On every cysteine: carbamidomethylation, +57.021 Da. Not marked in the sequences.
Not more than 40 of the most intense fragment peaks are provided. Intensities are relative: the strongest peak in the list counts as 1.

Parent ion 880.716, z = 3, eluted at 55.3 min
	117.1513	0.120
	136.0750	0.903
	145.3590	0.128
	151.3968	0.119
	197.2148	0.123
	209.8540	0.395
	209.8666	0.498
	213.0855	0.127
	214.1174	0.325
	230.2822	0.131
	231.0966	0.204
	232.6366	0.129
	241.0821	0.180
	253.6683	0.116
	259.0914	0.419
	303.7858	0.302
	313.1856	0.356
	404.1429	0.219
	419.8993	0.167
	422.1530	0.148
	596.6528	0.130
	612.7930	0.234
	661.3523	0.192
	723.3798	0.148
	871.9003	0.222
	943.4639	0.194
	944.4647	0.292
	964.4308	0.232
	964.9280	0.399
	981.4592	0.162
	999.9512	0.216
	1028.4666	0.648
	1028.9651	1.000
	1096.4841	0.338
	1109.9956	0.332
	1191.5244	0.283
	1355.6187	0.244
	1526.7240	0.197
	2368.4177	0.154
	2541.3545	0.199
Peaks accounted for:
mz,ion
723.38,y6
981.46,y8 +EE
1096.48,y9 +D
612.79,y10^2 +K
1355.62,y11 +M
964.43,y17^2
999.95,y18^2 +A
1028.47,y19^2 +G
1110.00,y20^2 +Y
1191.52,y21^2 +Y
259.09,b2 +EE
422.15,b3 +Y
241.08,b2-H2O
404.14,b3-H2O
231.10,a2
136.08,Imm-Y
964.93,y17^2+i
1028.97,y19^2+i
Suggested sequence: EEYYGAGESEGIMKDEESLNSFR (strong, 90%)
Monoisotopic mass: 2639.1333 Da | Intensity explained: 58% | Bonds covered: 10 of 22 | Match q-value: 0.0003 | Protein: Reticulocalbin-3 (LOC116295890, A0A6P8HTJ0) | Position in protein: 214-236 | Neutral mass: 2639.126 Da

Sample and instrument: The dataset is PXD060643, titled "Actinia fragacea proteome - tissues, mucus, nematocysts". The material is from Actinia fragacea. The sample: extract: SDT buffer protein extract, trypsin digest. The protease used was trypsin. The measurements used Q Exactive HF as the mass spectrometer and HCD for fragmentation.